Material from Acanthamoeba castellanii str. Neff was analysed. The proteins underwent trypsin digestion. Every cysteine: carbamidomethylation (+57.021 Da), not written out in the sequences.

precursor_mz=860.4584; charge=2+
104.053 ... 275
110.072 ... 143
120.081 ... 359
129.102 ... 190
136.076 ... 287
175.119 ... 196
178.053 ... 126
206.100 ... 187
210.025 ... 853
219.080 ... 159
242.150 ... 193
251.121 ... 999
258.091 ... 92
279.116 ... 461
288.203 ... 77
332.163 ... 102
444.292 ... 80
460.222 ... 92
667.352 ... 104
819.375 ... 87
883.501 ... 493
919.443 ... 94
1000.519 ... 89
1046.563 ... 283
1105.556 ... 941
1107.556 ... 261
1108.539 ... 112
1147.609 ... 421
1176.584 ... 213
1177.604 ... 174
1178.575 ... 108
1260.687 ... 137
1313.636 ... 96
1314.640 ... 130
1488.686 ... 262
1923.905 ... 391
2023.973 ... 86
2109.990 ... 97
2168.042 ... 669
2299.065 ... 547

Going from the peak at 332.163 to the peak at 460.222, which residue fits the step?
For a gap of 128.059, the match is glutamine (Q), with residue mass 128.059.

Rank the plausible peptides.
SMLQITYPLDNGIVR - confident

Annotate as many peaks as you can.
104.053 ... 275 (M immonium)
110.072 ... 143 (none)
120.081 ... 359 (none)
129.102 ... 190 (none)
136.076 ... 287 (Y immonium)
175.119 ... 196 (y1)
178.053 ... 126 (none)
206.100 ... 187 (none)
210.025 ... 853 (none)
219.080 ... 159 (b2)
242.150 ... 193 (none)
251.121 ... 999 (none)
258.091 ... 92 (none)
279.116 ... 461 (none)
288.203 ... 77 (none)
332.163 ... 102 (b3)
444.292 ... 80 (y4)
460.222 ... 92 (b4)
667.352 ... 104 (none)
819.375 ... 87 (none)
883.501 ... 493 (y8)
919.443 ... 94 (none)
1000.519 ... 89 (none)
1046.563 ... 283 (y9)
1105.556 ... 941 (none)
1107.556 ... 261 (none)
1108.539 ... 112 (none)
1147.609 ... 421 (y10)
1176.584 ... 213 (none)
1177.604 ... 174 (none)
1178.575 ... 108 (none)
1260.687 ... 137 (y11)
1313.636 ... 96 (none)
1314.640 ... 130 (none)
1488.686 ... 262 (none)
1923.905 ... 391 (none)
2023.973 ... 86 (none)
2109.990 ... 97 (none)
2168.042 ... 669 (none)
2299.065 ... 547 (none)

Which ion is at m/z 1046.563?
The ion y9 accounts for m/z 1046.563: the last 9 residues (YPLDNGIVR), charge 1+.